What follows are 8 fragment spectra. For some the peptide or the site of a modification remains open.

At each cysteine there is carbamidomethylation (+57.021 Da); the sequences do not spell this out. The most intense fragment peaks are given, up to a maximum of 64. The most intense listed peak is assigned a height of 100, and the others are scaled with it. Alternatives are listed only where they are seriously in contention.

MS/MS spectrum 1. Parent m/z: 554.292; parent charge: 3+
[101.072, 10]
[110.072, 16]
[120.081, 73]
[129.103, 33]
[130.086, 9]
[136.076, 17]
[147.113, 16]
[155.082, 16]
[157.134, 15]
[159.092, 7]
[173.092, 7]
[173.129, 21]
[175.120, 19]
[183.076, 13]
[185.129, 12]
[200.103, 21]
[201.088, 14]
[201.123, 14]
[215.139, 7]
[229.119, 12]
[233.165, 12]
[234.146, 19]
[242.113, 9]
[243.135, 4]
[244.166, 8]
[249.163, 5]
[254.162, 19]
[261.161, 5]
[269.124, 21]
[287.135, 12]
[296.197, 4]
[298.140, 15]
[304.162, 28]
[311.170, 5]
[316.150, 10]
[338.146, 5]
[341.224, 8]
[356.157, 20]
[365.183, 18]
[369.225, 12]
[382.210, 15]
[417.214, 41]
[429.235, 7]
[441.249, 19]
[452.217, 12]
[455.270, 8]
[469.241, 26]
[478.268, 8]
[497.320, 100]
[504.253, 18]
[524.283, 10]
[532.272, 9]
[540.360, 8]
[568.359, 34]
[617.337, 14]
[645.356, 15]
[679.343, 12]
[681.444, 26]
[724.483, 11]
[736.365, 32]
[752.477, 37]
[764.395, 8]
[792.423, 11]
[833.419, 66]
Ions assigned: 147.113 = y1, 234.146 = y2, 365.183 = y3, 478.268 = y4, 679.343 = y6, 736.365 = y7, 833.419 = y8, 417.214 = y8++, 200.103 = b2, 287.135 = b3, 129.103 = y1-H2O, 130.086 = y1-NH3, 183.076 = b2-NH3, 269.124 = b3-H2O, 382.210 = b4-H2O, 242.113 = int. PGS, 298.140 = int. IDS-H2O, 316.150 = int. IDS, 356.157 = int. PGSN, 429.235 = int. SIID, 469.241 = int. PGSNL, 101.072 = imm(Q)
Suggested sequence: AQSIIDSLPGSNLMSK (0.99)
Calculated mass: 1659.8502 Da

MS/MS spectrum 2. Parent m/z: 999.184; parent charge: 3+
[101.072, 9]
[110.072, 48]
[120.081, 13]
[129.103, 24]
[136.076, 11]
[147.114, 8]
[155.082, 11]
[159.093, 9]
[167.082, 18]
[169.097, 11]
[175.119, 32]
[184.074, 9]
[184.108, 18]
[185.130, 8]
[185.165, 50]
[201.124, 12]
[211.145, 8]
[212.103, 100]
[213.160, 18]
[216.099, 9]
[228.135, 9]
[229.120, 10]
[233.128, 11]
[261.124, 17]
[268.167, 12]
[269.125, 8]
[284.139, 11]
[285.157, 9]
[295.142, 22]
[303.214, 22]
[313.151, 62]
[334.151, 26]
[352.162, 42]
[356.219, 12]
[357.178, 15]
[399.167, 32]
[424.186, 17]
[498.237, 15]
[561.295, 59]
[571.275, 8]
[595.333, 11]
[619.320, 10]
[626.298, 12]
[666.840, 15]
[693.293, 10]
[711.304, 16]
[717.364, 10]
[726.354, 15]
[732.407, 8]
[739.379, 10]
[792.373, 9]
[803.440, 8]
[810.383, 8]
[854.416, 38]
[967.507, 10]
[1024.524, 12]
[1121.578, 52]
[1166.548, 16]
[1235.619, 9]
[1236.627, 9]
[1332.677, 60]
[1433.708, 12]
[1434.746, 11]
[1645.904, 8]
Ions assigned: 175.119 = y1, 303.214 = y2, 726.354 = y5, 854.416 = y6, 967.507 = y7, 1024.524 = y8, 1121.578 = y9, 561.295 = y9++, 1235.619 = y10, 1332.677 = y11, 666.840 = y11++, 1433.708 = y12, 717.364 = y12++, 213.160 = b2, 185.165 = a2, 268.167 = int. PGI, 269.125 = int. NPG, 295.142 = int. PNT-H2O, 313.151 = int. PNT, 357.178 = int. QLD, 399.167 = int. PWD, 498.237 = int. PWDV, 626.298 = int. PWDVQ, 739.379 = int. PWDVQL, 101.072 = imm(Q), 136.076 = imm(Y), 159.093 = imm(W), 1236.627 = y10 13C
Suggested sequence: VLPNTPWDVQLDLATPNPGIQMYEKR (0.90)
Calculated mass: 2994.5273 Da

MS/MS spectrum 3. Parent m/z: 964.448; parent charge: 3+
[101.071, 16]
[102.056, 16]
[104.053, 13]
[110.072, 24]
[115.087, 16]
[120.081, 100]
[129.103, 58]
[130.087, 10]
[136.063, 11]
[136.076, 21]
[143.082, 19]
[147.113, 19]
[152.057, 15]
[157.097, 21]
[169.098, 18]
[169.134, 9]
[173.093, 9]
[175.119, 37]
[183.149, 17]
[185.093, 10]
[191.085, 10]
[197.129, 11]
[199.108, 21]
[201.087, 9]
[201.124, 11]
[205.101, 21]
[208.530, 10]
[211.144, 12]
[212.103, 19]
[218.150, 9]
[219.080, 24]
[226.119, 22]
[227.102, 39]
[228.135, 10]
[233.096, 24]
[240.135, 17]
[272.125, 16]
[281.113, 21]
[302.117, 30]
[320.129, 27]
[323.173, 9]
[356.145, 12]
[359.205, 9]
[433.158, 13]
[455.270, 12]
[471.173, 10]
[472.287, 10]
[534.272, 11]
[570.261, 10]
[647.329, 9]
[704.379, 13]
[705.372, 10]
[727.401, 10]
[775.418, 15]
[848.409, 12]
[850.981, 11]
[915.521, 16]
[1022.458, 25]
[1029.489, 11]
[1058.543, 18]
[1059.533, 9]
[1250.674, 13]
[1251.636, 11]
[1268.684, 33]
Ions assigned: 175.119 = y1, 472.287 = y4, 915.521 = y9, 1268.684 = y12, 233.096 = b2, 320.129 = b3, 455.270 = y4-NH3, 228.135 = y4-NH3++, 1250.674 = y12-H2O, 1251.636 = y12-NH3, 1058.543 = y20-H3PO4++, 302.117 = b3-H2O, 433.158 = b4-H2O, 205.101 = a2, 226.119 = int. PAG, 272.125 = int. PSS, 101.071 = imm(Q), 104.053 = imm(M), 110.072 = imm(H), 120.081 = imm(F)
Suggested sequence: TMSMVQPSSAS(+79.97)WIHPQQPAGFAPSIR (0.30) or TMSMVQPS(+79.97)SASWIHPQQPAGFAPSIR (0.30) or TMSMVQPSS(+79.97)ASWIHPQQPAGFAPSIR (0.25)
Positional isomers that this scan does not fully resolve.

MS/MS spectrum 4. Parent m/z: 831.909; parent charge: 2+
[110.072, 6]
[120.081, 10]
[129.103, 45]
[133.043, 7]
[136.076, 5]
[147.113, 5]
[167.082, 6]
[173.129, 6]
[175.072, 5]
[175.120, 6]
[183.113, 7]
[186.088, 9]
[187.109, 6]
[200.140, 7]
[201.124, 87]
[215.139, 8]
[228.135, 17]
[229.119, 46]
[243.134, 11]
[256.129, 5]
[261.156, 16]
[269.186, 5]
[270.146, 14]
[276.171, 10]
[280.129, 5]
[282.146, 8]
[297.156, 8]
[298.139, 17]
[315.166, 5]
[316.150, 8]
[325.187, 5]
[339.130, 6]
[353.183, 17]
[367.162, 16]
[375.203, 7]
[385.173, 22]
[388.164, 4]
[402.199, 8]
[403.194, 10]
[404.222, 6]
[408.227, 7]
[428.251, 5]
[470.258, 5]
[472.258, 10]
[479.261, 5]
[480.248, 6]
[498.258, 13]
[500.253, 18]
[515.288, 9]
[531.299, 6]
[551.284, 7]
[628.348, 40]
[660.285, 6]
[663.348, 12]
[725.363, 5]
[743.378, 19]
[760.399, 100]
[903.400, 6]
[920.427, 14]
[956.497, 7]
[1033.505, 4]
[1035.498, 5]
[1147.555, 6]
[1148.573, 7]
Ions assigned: 261.156 = y2, 408.227 = y3, 479.261 = y4, 663.348 = y6, 760.399 = y7, 920.427 = y8, 1033.505 = y9, 1147.555 = y10, 229.119 = b2, 316.150 = b3, 743.378 = y7-NH3, 903.400 = y8-NH3, 298.139 = b3-H2O, 385.173 = b4-H2O, 498.258 = b5-H2O, 201.124 = a2, 175.072 = int. SS, 200.140 = int. LN-CO, 228.135 = int. LN, 256.129 = int. PSA, 276.171 = int. FK, 282.146 = int. PPS, 297.156 = int. SLN-H2O, 315.166 = int. SLN, 353.183 = int. PPSA, 388.164 = int. NLC, 402.199 = int. SSLN, 428.251 = int. SLNL, 500.253 = int. PPSAF, 628.348 = int. PPSAFK, 120.081 = imm(F), 133.043 = imm(C(cam))
Suggested sequence: DISSLNLCPPSAFKN (0.99)
Calculated mass: 1661.8083 Da

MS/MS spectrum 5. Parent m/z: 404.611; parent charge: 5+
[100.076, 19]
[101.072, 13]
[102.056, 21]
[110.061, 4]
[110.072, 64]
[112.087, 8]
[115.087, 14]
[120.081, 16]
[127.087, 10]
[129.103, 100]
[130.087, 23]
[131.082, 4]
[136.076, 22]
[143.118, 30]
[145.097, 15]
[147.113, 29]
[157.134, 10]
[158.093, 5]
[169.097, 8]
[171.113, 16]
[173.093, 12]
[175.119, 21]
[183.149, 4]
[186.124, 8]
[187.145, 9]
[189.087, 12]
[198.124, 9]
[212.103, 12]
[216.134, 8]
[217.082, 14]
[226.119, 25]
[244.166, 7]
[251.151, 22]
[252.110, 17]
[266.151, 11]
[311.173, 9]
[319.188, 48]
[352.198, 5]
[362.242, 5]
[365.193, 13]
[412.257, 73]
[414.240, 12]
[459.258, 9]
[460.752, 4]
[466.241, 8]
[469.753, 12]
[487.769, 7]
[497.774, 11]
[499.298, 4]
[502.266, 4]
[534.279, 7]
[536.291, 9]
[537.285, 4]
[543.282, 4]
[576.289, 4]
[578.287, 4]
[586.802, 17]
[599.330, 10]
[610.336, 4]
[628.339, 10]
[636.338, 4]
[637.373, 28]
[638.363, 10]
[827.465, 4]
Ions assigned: 147.113 = y1, 362.242 = y3, 499.298 = y4, 628.339 = y5, 827.465 = y7, 414.240 = y7++, 543.282 = y9++, 586.802 = y10++, 636.338 = y11++, 173.093 = b2, 537.285 = b5, 129.103 = y1-H2O, 130.087 = y1-NH3, 610.336 = y5-H2O, 469.753 = y8-H2O++, 534.279 = y9-H2O++, 578.287 = y10-NH3++, 145.097 = a2, 311.173 = int. PNV, 352.198 = int. TLH, 365.193 = int. LHN, 466.241 = int. TLHN, 102.056 = imm(E), 110.072 = imm(H)
Suggested sequence: ATLHNPNVSEEAKEHSKK (0.99)
Calculated mass: 2018.0181 Da

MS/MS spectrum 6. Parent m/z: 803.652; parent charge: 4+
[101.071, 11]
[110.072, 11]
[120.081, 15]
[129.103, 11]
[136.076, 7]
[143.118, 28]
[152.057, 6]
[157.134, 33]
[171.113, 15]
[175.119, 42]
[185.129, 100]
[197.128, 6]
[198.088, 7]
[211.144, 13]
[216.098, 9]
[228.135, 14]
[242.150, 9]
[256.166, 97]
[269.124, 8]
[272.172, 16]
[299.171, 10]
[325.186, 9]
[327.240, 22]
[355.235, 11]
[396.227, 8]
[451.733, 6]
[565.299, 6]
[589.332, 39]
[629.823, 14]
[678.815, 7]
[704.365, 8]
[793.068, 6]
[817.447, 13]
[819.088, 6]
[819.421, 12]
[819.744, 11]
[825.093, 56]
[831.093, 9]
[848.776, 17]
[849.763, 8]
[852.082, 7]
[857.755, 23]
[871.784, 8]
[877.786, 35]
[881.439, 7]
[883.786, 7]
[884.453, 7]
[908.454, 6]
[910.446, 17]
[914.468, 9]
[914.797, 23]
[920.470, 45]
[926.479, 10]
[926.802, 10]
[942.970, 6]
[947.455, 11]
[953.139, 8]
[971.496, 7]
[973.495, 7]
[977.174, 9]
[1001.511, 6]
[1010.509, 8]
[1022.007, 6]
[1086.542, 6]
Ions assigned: 175.119 = y1, 589.332 = y5, 704.365 = y6, 817.447 = y7, 678.815 = y11++, 857.755 = y24+++, 881.439 = y25+++, 910.446 = y26+++, 953.139 = y27+++, 185.129 = b2, 256.166 = b3, 355.235 = b4, 973.495 = y9-H3PO4, 565.299 = y10-H3PO4++, 629.823 = y11-H3PO4++, 157.134 = a2, 327.240 = a4, 143.118 = int. AV-CO, 171.113 = int. AV, 198.088 = int. QS-H2O, 216.098 = int. QS, 228.135 = int. VQ, 242.150 = int. AAV, 299.171 = int. AVQ, 101.071 = imm(Q), 110.072 = imm(H)
Suggested sequence: LAAVQSAPGSGRPAHAAIAEERSS(+79.97)IDTLAER (0.45) or LAAVQSAPGSGRPAHAAIAEERS(+79.97)SIDTLAER (0.40)
Positional isomers that this scan does not fully resolve.

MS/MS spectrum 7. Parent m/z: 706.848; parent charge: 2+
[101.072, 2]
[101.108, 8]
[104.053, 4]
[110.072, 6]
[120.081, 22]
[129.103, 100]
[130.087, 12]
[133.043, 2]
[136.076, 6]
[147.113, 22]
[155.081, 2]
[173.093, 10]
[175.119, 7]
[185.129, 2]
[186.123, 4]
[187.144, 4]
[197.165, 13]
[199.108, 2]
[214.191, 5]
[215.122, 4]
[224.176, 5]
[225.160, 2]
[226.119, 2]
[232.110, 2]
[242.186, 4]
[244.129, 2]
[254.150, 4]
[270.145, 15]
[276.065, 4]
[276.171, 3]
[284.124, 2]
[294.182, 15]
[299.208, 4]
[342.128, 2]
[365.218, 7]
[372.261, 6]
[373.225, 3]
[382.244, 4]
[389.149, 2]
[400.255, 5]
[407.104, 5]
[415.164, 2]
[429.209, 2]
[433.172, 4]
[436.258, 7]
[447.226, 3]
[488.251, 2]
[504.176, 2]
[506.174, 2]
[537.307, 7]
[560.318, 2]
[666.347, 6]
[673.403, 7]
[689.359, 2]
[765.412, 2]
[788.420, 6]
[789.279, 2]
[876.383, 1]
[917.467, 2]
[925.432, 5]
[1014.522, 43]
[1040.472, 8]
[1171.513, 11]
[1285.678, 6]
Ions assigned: 147.113 = y1, 294.182 = y2, 365.218 = y3, 436.258 = y4, 537.307 = y5, 666.347 = y6, 765.412 = y7, 925.432 = y8, 1040.472 = y9, 1171.513 = y10, 242.186 = b2, 373.225 = b3, 488.251 = b4, 876.383 = b7, 129.103 = y1-H2O, 130.087 = y1-NH3, 276.171 = y2-H2O, 224.176 = b2-H2O, 225.160 = b2-NH3, 101.108 = a1, 214.191 = a2, 226.119 = int. TAA-H2O, 244.129 = int. TAA, 389.149 = int. CVE, 407.104 = int. MDC, 504.176 = int. DCVE, 506.174 = int. MDCV, 104.053 = imm(M), 120.081 = imm(F), 133.043 = imm(C(cam))
Suggested sequence: KIMDCVETAAFK (0.99)
Calculated mass: 1411.6840 Da

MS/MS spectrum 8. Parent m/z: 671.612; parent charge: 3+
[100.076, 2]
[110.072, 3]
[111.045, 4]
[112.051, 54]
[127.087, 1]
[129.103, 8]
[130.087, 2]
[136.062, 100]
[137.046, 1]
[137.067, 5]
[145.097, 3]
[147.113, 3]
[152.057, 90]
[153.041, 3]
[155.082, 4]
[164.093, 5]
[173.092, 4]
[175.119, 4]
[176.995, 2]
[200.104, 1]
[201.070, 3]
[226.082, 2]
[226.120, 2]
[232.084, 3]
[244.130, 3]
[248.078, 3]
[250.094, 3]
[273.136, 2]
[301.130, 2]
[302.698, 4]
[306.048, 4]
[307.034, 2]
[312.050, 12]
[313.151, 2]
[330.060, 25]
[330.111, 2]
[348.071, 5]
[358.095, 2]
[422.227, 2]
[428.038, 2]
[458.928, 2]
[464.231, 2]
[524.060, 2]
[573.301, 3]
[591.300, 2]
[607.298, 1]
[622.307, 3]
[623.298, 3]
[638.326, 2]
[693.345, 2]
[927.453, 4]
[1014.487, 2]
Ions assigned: 147.113 = y1, 422.227 = y4, 622.307 = y6, 693.345 = y7, 927.453 = y9, 464.231 = y9++, 1014.487 = y10, 607.298 = y12++, 173.092 = b2, 244.130 = b3, 129.103 = y1-H2O, 130.087 = y1-NH3, 155.082 = b2-H2O, 226.120 = b3-H2O, 313.151 = b4-H3PO4, 145.097 = a2, 110.072 = imm(H)
Suggested sequence: ATAS(+79.97)MEEAQSPHAAESSTK (0.85)
Calculated mass: 2011.8194 Da

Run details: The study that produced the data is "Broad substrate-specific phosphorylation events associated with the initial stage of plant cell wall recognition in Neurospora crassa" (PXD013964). Origin (species): Neurospora crassa. Protease used: trypsin. The peptides were measured on Q Exactive.